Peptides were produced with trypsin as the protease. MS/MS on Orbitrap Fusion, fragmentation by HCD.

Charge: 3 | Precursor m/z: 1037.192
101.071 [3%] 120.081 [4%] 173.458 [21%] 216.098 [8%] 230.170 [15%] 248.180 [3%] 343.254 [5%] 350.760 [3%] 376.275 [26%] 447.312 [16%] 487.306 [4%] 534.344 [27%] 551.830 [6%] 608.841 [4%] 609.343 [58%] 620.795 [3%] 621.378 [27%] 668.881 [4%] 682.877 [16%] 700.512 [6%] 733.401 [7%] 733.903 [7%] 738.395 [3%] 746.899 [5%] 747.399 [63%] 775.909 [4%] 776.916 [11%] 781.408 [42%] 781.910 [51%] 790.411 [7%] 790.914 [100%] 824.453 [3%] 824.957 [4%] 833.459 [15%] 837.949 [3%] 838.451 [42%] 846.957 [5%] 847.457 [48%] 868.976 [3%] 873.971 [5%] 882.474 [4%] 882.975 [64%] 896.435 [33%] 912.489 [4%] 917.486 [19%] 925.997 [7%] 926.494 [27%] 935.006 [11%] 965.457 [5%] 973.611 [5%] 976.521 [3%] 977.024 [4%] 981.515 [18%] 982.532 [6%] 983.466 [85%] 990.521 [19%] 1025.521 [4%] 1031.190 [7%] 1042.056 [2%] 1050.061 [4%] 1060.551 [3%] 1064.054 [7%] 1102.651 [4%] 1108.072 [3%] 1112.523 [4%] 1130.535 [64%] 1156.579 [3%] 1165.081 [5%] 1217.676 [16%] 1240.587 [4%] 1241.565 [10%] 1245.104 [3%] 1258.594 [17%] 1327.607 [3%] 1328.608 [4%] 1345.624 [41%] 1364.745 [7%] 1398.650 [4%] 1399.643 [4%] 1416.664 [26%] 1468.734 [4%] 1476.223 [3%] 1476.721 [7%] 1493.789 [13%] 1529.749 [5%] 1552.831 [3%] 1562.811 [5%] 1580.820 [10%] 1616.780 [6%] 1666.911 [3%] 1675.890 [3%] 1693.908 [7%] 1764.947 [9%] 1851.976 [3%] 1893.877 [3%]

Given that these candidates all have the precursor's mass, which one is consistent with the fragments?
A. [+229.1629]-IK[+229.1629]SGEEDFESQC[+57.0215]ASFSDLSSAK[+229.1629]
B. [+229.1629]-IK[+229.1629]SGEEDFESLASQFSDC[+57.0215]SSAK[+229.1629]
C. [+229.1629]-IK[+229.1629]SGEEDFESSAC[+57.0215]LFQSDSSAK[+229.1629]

B; [+229.1629]-IK[+229.1629]SGEEDFESLASQFSDC[+57.0215]SSAK[+229.1629].

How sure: 99%
Fragment annotation: Q immonium = 101.071, F immonium = 120.081, int. SQ = 216.098, intact tag = 230.170, b1 = 343.254, b2^2 = 350.760, y1 = 376.275, y2 = 447.312, b5^2 = 487.306, y3 = 534.344, b6^2 = 551.830, b7^2 = 609.343, y9-H2O^2 = 620.795, y4 = 621.378, b8^2 = 682.877, b2 = 700.512, b9-H2O^2 = 738.395, b9^2 = 747.399, y5 = 781.408, b10-H2O^2 = 781.910, b10^2 = 790.914, b11-H2O^2 = 838.451, b11^2 = 847.457, b12-H2O^2 = 873.971, b12^2 = 882.975, y6 = 896.435, b13-H2O^2 = 917.486, b13^2 = 926.494, y7-H2O = 965.457, b5 = 973.611, b14-H2O^2 = 981.515, y7 = 983.466, b14^2 = 990.521, precursor-H2O^3 = 1031.190, b15^2 = 1064.054, b6 = 1102.651, y8-H2O = 1112.523, y8 = 1130.535, b17-NH3^2 = 1156.579, b17^2 = 1165.081, b7 = 1217.676, y9-H2O = 1240.587, y9-NH3 = 1241.565, b18^2 = 1245.104, y9 = 1258.594, y10-H2O = 1327.607, y10-NH3 = 1328.608, y10 = 1345.624, b8 = 1364.745, y11-H2O = 1398.650, y11-NH3 = 1399.643, y11 = 1416.664, b9 = 1493.789, y12 = 1529.749, a10 = 1552.831, b10-H2O = 1562.811, b10 = 1580.820, y13 = 1616.780, b11-H2O = 1675.890, b11 = 1693.908, b12 = 1764.947, b13 = 1851.976